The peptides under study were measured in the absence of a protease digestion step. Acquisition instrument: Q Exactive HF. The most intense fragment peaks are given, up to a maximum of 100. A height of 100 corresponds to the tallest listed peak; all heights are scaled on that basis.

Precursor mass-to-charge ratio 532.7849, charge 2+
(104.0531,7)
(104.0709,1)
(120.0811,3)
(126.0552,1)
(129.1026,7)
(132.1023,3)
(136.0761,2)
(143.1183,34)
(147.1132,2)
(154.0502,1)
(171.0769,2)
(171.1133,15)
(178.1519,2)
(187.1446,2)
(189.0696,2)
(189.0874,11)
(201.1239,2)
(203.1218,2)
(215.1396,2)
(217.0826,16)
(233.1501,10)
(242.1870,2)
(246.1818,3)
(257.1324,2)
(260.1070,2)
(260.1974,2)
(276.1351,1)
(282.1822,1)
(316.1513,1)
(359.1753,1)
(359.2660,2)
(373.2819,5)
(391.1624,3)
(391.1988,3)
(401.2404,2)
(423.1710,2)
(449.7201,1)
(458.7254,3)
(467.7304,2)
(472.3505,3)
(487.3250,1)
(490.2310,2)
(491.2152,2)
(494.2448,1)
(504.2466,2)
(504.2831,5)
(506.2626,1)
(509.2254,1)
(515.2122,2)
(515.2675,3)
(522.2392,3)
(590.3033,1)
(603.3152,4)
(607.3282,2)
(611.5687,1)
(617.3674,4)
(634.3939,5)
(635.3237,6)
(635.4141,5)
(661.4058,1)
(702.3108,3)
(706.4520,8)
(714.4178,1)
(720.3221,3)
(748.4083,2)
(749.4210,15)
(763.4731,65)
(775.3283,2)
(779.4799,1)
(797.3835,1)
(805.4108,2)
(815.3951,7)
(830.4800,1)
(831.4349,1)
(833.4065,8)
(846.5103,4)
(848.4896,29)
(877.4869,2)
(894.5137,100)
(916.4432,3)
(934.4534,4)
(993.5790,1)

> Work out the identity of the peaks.
y2 at 246.18 | y3 at 359.27 | y4 at 487.33 | y5 at 634.39 | y6 at 749.42 | y7 at 848.49 | b2 at 217.08 | b3 at 316.15 | y5-NH3 at 617.37 | y7-H2O at 830.48 | a2 at 189.09 | imm(F) at 120.08

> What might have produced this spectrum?
SEVDFQLKV
Conf.: 0.99
Other contenders: none
Looks chimeric with: AVMGAYVLLK/2 at m/z 532.81, with y1 at 147.11 | b2 at 171.11 | y2 at 260.20 | b4 at 359.18 | y3 at 373.28 | y4 at 472.35 | y5 at 635.41 | y6 at 706.45 | y7 at 763.47 | y8 at 894.51 | y9 at 993.58